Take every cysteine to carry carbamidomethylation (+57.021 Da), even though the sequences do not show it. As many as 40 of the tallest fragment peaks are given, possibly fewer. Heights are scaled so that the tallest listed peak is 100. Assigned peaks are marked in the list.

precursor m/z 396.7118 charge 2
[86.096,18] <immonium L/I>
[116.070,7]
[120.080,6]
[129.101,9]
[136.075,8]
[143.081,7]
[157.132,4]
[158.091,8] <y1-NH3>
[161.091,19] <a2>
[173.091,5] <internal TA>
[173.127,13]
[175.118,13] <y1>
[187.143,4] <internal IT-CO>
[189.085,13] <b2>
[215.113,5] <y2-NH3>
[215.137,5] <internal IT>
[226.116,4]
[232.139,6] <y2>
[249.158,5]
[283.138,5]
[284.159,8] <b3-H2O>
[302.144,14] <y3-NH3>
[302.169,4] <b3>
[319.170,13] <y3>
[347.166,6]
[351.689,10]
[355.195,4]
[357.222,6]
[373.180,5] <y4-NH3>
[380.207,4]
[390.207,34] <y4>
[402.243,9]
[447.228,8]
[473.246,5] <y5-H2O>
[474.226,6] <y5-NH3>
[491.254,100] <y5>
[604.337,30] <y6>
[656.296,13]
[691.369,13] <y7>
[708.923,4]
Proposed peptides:
* TSITASGR - 0.99
Molecular formula: C31H57N11O13 | Error: -5.9 ppm | Bond coverage: 7 of 7 | Organism: Mus musculus | Observed mass: 791.409 Da | Specificity: one end was not made by the enzyme

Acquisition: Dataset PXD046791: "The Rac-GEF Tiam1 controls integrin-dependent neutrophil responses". Organism of origin: Mus musculus. Recorded for this sample: material: neutrophils; treatment: fMLP; bait GST-Rac1-G15A; extract: GST-Rac1-G15A pull-down, high-pH reversed-phase fractions. Proteins were subjected to digestion with trypsin. The spectra come from Orbitrap Fusion Lumos, and fragmentation was by HCD.